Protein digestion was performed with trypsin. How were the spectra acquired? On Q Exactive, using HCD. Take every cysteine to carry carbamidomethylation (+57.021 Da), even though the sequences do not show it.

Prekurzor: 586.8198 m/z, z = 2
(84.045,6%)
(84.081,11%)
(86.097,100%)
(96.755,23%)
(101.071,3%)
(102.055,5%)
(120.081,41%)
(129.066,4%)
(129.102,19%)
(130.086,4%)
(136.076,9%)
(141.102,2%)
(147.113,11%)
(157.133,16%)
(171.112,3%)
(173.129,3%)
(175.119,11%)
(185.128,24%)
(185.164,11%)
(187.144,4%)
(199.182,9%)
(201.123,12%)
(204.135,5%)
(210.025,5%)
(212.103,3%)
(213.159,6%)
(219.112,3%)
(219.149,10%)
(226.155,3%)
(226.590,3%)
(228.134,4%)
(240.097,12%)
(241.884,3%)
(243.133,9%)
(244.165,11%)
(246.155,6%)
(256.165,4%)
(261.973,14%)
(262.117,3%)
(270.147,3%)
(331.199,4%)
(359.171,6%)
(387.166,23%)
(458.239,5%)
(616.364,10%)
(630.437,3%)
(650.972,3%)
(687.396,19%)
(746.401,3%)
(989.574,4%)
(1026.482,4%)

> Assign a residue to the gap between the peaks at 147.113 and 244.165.
For a gap of 97.052, the match is proline (P), with residue mass 97.053.

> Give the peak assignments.
84.045 -> a1, 84.081 -> immonium K-NH3, 86.097 -> immonium L/I, 101.071 -> immonium Q, 120.081 -> immonium F, 129.102 -> y1-H2O, 130.086 -> y1-NH3, 147.113 -> y1, 157.133 -> internal LA-CO, 171.112 -> internal VA, 185.128 -> internal LA, 212.103 -> a2, 226.155 -> y2-H2O, 240.097 -> b2, 244.165 -> y2, 331.199 -> y3, 359.171 -> a3, 387.166 -> b3, 616.364 -> y6, 687.396 -> y7

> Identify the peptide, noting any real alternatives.
(pyro)-QQFVATLASPK
Certainty: confident